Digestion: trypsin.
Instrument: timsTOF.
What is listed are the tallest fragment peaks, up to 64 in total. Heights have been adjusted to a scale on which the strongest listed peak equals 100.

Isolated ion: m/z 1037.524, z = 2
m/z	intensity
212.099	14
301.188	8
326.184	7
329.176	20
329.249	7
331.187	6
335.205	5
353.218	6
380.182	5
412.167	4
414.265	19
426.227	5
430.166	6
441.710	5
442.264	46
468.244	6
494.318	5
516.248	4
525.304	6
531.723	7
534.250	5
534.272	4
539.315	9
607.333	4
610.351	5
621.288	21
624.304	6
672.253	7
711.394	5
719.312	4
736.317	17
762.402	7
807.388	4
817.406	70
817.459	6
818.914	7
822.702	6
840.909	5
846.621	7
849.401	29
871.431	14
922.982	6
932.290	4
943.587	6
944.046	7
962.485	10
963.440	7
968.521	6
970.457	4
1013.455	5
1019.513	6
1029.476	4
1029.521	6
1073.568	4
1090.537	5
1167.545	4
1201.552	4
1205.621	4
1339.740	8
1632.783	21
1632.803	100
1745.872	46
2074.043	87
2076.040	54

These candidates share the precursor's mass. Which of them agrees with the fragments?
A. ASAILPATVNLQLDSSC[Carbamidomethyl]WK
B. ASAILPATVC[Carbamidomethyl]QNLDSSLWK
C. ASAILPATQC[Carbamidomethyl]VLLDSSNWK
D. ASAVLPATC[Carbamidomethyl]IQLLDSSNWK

Answer: D
b and y ions matched to peaks: 1 for A, 3 for B, 6 for C and 15 for D.

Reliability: firm
Fragment matches: {"1632.803": "y(14)", "2074.043": "precursor", "442.264": "b(5)", "1745.872": "y(15)", "849.401": "y(7)", "621.288": "y(5)", "329.176": "b(4)", "414.265": "a(5)", "736.317": "y(6)", "871.431": "b(9)", "212.099": "b(3)-H2O", "962.485": "y(8)", "539.315": "b(6)", "922.982": "y(16)++", "711.394": "b(8)", "1090.537": "y(9)", "610.351": "b(7)", "516.248": "y(4)-H2O", "534.272": "y(4)", "719.312": "y(6)-NH3"}